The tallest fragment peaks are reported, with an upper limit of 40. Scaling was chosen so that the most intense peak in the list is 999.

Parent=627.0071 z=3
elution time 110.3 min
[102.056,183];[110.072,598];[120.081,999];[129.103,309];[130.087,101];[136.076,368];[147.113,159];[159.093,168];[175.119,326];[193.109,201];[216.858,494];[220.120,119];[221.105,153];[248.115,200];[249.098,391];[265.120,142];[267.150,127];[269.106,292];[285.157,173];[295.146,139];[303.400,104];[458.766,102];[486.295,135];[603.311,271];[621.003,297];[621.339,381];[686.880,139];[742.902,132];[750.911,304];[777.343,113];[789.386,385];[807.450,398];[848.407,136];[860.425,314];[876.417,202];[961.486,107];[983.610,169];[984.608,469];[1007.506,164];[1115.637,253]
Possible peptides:
1. QHLQLVEDETELLRR - 0.90
Modifications: none
Formula: C80H135N25O27
Precursor mass error: +1.9 ppm
Cleavages seen: 5 of 14
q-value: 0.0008
From protein: Microtubule cross-linking factor 3 (MTCL3, Q5TF21)
Location: 647-661
Protein's organism: Homo sapiens
Measured neutral mass: 1877.999 Da
Matched peaks:
[102.056,183] = Imm-E;[110.072,598] = Imm-H;[120.081,999] = unknown;[129.103,309] = unknown;[130.087,101] = unknown;[136.076,368] = unknown;[147.113,159] = unknown;[159.093,168] = unknown;[175.119,326] = y1;[193.109,201] = unknown;[216.858,494] = unknown;[220.120,119] = unknown;[221.105,153] = unknown;[248.115,200] = b2-H2O;[249.098,391] = b2-NH3;[265.120,142] = unknown;[267.150,127] = unknown;[269.106,292] = unknown;[285.157,173] = unknown;[295.146,139] = unknown;[303.400,104] = unknown;[458.766,102] = y7 2+;[486.295,135] = unknown;[603.311,271] = unknown;[621.003,297] = parent-H2O 3+;[621.339,381] = parent-NH3 3+;[686.880,139] = y11 2+;[742.902,132] = unknown;[750.911,304] = y12 2+;[777.343,113] = unknown;[789.386,385] = unknown;[807.450,398] = y13 2+;[848.407,136] = unknown;[860.425,314] = unknown;[876.417,202] = unknown;[961.486,107] = unknown;[983.610,169] = unknown;[984.608,469] = unknown;[1007.506,164] = unknown;[1115.637,253] = unknown

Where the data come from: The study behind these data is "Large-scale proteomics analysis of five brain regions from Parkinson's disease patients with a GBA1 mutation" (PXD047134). Species of origin: Homo sapiens. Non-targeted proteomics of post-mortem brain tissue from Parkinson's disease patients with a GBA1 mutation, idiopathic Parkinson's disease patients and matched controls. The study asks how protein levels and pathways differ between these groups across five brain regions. Experimental condition: material: brain tissue; clinical group: idiopathic Parkinson's disease. Digested with trypsin. Spectra were recorded on Q Exactive HF using HCD fragmentation.